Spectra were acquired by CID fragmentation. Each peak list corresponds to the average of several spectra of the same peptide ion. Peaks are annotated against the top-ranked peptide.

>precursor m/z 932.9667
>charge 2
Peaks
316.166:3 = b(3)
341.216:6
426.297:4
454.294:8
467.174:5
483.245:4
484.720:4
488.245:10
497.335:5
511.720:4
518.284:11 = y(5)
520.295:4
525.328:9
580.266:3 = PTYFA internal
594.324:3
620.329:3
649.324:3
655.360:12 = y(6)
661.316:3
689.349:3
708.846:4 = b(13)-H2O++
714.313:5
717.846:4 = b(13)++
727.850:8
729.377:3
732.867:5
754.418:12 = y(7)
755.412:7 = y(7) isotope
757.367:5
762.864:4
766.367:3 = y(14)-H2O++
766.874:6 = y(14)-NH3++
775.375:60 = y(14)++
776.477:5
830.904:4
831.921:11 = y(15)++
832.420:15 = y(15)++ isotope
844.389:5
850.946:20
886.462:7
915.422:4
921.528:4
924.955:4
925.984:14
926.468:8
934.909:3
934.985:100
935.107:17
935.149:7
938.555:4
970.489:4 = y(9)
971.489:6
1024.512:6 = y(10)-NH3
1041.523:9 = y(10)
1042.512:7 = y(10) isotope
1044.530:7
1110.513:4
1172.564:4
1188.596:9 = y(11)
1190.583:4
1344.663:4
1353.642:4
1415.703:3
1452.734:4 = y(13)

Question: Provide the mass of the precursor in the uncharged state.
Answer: 1863.919 Da; that is (m/z − 1.00728) times 2.

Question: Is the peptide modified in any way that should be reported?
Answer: No, nothing to report.

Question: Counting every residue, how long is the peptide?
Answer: 17 residues long.

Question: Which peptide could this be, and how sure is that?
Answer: AMLPTYFASEVHSGNLK [99%]

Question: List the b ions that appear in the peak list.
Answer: b3 and b13.

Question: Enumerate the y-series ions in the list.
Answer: y5, y6, y7, y9, y10, y11, y13, y14 and y15.

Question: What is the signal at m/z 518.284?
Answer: That peak, m/z 518.284, is y(5): the last 5 residues (SGNLK), charge 1+.